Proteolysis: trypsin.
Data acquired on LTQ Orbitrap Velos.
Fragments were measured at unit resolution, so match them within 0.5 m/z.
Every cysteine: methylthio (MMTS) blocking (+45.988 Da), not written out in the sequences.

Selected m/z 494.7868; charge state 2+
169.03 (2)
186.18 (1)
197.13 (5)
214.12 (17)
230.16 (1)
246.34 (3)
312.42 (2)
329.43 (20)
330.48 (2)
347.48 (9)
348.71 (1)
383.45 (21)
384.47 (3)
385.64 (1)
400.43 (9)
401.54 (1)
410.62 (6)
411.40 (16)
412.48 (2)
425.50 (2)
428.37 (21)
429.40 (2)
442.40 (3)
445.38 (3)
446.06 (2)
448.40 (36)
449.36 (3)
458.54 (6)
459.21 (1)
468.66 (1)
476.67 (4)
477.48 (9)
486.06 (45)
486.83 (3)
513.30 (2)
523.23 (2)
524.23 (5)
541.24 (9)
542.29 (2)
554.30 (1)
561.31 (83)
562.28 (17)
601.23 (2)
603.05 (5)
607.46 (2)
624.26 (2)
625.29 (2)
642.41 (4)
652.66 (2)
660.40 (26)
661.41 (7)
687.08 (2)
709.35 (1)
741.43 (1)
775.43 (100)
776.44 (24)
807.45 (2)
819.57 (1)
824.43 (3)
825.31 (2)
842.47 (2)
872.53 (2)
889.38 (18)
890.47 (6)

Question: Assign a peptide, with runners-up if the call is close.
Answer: VNDVLTTVK - high

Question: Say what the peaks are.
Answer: y_2+ 246.34; y_3+ 347.48; y_4+ 448.40; y_5+ 561.31; y_6+ 660.40; y_7+ 775.43; y_8+ 889.38; y_8++ 445.38; b_2+ 214.12; b_4+ 428.37; b_5+ 541.24; b_2-NH3+ 197.13; b_5-NH3+ 524.23; b_6-H2O+ 624.26; b_8-H2O+ 824.43; b_3+ or y_3-H2O+ 329.43; parent-H2O++ 486.06; b_4+ M+1 429.40; y_4+ M+1 449.36; b_5+ M+1 542.29; y_5+ M+1 562.28; y_6+ M+1 661.41; y_7+ M+1 776.44; b_8-H2O+ M+1 825.31; y_8+ M+1 890.47

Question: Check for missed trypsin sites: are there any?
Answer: Zero.

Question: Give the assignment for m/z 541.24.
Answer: m/z 541.24 corresponds to b_5+, i.e. the first 5 residues (VNDVL), charge 1+.

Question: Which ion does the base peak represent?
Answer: m/z 775.43 corresponds to y_7+, i.e. the last 7 residues (DVLTTVK), charge 1+.

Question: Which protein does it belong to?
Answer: SP33.23 (A0A7S5HGA9), residues 83 to 91.